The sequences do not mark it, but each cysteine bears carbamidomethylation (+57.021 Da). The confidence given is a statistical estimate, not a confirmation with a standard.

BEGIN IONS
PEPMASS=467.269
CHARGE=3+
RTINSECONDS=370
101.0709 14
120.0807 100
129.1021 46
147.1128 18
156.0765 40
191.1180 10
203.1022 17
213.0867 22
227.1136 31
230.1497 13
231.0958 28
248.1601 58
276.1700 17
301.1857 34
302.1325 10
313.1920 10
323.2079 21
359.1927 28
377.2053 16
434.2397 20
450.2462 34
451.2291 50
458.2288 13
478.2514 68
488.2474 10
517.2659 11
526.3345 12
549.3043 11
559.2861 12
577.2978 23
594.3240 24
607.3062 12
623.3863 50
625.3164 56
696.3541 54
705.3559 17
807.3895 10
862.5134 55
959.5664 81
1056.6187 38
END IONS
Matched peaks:
129.1021	y1-H2O
147.1128	y1
203.1022	a2
213.0867	b2-H2O
231.0958	b2
301.1857	y3
323.2079	int(PPK)
434.2397	int(PPPAA)
526.3345	y5
623.3863	y6
862.5134	y9
959.5664	y10
1056.6187	y11
Match: ETLPPPAAPPKPGK (0.99)
Chemical formula: C65H106N16O18; Theoretical neutral mass: 1398.7871 Da; Explained intensity: 37%; Bond coverage: 8 of 13; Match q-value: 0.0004; Measured neutral mass: 1398.785 Da; Order not shown by the fragments: E1-T2, P6-A8, P10-K11, P12-G13

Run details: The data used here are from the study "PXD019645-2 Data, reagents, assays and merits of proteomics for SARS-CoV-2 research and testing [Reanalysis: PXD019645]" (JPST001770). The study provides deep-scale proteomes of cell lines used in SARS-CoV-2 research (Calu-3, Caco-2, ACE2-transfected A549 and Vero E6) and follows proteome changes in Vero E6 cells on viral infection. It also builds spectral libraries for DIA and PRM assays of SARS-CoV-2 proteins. Proteolytic enzyme: trypsin. The instrument used was Orbitrap Fusion Lumos.